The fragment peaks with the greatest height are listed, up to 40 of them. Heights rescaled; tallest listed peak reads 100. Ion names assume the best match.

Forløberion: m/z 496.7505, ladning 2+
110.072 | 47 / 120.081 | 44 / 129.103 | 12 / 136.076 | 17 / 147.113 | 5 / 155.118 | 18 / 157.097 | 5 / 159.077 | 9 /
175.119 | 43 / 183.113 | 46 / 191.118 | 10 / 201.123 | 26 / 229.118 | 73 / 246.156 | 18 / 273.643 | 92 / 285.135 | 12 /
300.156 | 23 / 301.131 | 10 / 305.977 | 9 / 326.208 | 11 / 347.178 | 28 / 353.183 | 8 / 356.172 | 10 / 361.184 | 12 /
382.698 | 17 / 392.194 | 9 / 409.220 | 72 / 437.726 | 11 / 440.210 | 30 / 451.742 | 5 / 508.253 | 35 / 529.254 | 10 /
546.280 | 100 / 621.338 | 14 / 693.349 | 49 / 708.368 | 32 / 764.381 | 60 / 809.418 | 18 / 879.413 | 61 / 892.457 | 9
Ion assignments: 175.119 is y1, 246.156 is y2, 409.220 is y3, 546.280 is y4, 273.643 is y4²⁺, 693.349 is y5, 347.178 is y5²⁺, 764.381 is y6, 382.698 is y6²⁺, 879.413 is y7, 440.210 is y7²⁺, 229.118 is b2, 300.156 is b3, 392.194 is y3-NH3, 529.254 is y4-NH3, 201.123 is a2, 285.135 is int. FH, 301.131 is int. HY, 356.172 is int. AFH, 110.072 is H immonium, 120.081 is F immonium, 136.076 is Y immonium
Top hit: LDAFHYAR [99%]
Modifications: none | Formula: C46H65N13O12 | Calculated monoisotopic mass: 991.4876 Da | Mass error: -1.1 ppm | Backbone bonds with an ion: 7 of 7 | Taxon: Clostridioides difficile | Observed mass: 991.486 Da | Residues the ladder does not order: none

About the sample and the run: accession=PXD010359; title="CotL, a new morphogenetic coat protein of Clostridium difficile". The sample was obtained from Clostridioides difficile 630. Sample conditions: strain: 630; material: spores; extract: total spore proteins, urea 8 M. Cleaved with trypsin. Instrument and fragmentation method: Q Exactive HF, HCD.